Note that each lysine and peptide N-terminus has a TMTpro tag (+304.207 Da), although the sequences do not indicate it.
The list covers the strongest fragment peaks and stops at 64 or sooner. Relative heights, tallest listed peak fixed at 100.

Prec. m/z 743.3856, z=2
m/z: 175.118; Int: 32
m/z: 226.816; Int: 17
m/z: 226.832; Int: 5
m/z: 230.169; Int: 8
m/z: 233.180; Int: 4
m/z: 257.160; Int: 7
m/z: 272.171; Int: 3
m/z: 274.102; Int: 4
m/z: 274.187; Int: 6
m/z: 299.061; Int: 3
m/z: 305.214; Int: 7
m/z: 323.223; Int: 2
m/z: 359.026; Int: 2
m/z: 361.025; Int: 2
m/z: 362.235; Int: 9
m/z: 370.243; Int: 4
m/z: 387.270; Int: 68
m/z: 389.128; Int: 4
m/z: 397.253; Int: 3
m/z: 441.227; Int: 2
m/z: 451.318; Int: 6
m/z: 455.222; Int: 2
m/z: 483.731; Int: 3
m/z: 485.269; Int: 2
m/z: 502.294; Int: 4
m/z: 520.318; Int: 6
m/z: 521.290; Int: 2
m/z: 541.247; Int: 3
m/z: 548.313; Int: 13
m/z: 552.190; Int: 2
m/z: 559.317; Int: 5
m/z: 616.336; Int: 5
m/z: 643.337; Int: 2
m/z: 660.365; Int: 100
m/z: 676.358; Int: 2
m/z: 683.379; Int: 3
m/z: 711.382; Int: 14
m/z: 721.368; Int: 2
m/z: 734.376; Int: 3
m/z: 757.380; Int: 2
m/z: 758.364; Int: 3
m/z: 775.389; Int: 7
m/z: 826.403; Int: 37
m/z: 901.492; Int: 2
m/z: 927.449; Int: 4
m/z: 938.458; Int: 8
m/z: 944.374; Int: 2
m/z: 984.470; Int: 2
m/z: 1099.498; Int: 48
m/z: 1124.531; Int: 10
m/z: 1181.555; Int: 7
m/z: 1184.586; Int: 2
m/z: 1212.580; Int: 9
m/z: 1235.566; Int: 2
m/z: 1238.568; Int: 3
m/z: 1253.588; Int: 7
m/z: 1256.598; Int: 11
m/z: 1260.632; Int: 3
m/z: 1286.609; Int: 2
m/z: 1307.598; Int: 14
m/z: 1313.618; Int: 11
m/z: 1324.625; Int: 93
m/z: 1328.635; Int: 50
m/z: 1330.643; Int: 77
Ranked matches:
#1 GWYDTGDIVR	99%
Mods: only the fixed ones
Calculated mass: 1484.7584 Da
Error: -1.2 ppm
Bond coverage: 9 of 9
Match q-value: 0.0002
Stretches of unproven order: none
Explained peaks:
- 175.118: y1
- 257.160: y2-NH3
- 274.102: internal DTG
- 274.187: y2
- 305.214: intact tag
- 362.235: b1
- 370.243: y3-NH3
- 387.270: y3
- 389.128: internal DTGD
- 485.269: y4-NH3
- 502.294: y4
- 520.318: a2
- 548.313: b2
- 559.317: y5
- 643.337: y6-NH3
- 660.365: y6
- 683.379: a3
- 711.382: b3
- 734.376: parent-H2O++
- 757.380: y7-H2O
- 758.364: y7-NH3
- 775.389: y7
- 826.403: b4
- 927.449: b5
- 938.458: y8
- 984.470: b6
- 1099.498: b7
- 1124.531: y9
- 1184.586: a8
- 1212.580: b8

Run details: The protein sample was treated with trypsin for digestion. The instrument used was Orbitrap Fusion Lumos.